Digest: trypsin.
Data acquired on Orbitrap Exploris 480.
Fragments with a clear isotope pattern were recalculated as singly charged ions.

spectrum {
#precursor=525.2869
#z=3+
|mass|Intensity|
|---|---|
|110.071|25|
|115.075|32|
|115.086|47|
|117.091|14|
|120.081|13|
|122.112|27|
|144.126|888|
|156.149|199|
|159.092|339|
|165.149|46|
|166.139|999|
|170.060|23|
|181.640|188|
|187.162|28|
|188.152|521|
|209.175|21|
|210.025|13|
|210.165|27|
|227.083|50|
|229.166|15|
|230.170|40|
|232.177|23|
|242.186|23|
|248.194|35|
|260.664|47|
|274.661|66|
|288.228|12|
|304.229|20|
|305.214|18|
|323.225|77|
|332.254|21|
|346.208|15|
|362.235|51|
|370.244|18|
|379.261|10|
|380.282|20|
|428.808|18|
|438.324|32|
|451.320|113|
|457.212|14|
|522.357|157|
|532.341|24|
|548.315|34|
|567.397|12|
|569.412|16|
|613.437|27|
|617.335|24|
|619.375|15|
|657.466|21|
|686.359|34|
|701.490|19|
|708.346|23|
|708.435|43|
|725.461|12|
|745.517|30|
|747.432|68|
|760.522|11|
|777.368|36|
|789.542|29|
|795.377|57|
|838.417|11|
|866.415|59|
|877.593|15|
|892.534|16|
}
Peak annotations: y1 at 451.320, y2 at 522.357, y3 at 708.435, b1 at 362.235, b2 at 548.315, b3 at 708.346, b4 at 795.377, b5 at 866.415, y3-17^2 at 346.208, b4-18 at 777.368, a5 at 838.417, W immonium at 159.092, whole tag at 305.214
Best candidate: [TMTpro]-GWC[Carbamidomethyl]SAWAK[TMTpro]
Confidence: near certain
Alternative assignments: none close
Modified residues: a TMTpro tag on the N-terminus, carbamidomethylation on C3 and a TMTpro tag on K8; Calculated mass: 1572.8368 Da; Precursor mass error: +1.3 ppm; Share of listed intensity explained: 19%; Bonds covered: 7 of 7; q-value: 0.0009